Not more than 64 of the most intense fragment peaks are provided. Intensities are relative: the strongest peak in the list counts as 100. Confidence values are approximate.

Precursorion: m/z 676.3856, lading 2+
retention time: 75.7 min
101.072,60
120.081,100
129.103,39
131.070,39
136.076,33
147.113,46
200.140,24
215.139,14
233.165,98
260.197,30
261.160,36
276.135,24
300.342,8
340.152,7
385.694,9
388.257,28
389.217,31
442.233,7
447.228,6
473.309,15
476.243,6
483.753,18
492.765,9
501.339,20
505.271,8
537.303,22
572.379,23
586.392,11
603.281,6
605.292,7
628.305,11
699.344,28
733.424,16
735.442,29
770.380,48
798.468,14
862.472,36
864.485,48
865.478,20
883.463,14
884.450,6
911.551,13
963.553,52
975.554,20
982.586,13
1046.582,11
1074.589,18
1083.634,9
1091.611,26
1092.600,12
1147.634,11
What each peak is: 147.113 [y1 +K], 260.197 [y2 +I], 388.257 [y4 +GA], 501.339 [y5 +L], 572.379 [y6 +A], 735.442 [y7 +Y], 864.485 [y8 +E], 963.553 [y9 +V], 1091.611 [y10 +Q], 261.160 [b2 +LF], 389.217 [b3 +Q], 129.103 [y1-H2O], 1074.589 [y10-NH3], 537.303 [y10-H2O++], 233.165 [a2], 276.135 [internal FQ], 101.072 [imm Q], 120.081 [imm F], 136.076 [imm Y]
ID: LFQVEYALGAIK
Confidence: high, 99%
Other possibilities: none close
Modifications: none
Error: +1.4 ppm
Explained intensity: 62%
Backbone bonds with an ion: 9 of 11
From protein: Proteasome subunit alpha type (PF3D7_0727400, Q8IBI3)
Location: 21-32
Protein's organism: Plasmodium falciparum
Neutral mass: 1350.757 Da
Stretches of unproven order: L1-F2, G9-A10

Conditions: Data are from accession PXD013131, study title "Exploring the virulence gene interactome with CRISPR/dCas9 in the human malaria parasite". Origin (species): Plasmodium falciparum 3D7. Sample details: strain: 3D7. Cleavage enzyme: trypsin. The peptide ions were fragmented by HCD; the mass spectrometer was Q Exactive HF-X.